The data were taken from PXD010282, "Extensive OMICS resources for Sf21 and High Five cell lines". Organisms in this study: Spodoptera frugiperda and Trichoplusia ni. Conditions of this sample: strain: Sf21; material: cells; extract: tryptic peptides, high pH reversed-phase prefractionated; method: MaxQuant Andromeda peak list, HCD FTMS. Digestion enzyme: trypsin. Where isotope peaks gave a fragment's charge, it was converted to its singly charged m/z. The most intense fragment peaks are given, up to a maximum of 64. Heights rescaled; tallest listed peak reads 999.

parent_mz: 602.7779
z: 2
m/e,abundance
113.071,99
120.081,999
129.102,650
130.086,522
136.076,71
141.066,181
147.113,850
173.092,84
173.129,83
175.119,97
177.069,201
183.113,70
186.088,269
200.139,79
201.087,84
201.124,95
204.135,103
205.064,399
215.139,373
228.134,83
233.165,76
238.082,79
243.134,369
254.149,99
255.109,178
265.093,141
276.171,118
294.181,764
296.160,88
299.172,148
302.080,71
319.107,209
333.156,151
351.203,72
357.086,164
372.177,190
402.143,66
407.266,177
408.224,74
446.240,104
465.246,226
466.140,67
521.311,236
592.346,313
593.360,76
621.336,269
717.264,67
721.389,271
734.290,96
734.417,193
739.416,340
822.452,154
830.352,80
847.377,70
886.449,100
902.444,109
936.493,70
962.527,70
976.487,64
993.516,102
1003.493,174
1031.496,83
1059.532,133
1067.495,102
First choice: M(+15.99)GNM(+15.99)FANLFK (confident)
Molecular formula: C53H81N13O15S2; Theoretical neutral mass: 1203.5417 Da; Precursor error: -0.3 ppm; Bonds covered: 8 of 9; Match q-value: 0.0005; Protein: ADP-ribosylation factor (LOC118269187, A0A2H1VH34); Location: 1-10; Species: Spodoptera frugiperda; Measured neutral mass: 1203.541 Da
Matched peaks:
147.113  y1
294.181  y2
407.266  y3
521.311  y4
592.346  y5
739.416  y6
886.449  y7
205.064  b2
319.107  b3
466.140  b4
129.102  y1-H2O
130.086  y1-NH3
276.171  y2-H2O
822.452  y7-CH4SO
936.493  y8-CH4SO
993.516  y9-CH4SO
141.066  b2-CH4SO
255.109  b3-CH4SO
302.080  b3-NH3
402.143  b4-CH4SO
734.290  b7-CH4SO
847.377  b8-CH4SO
177.069  a2
186.088  int(AN)
200.139  int(NL-CO)
228.134  int(NL)
299.172  int(ANL)
333.156  int(FAN)
446.240  int(FANL)
120.081  Imm-F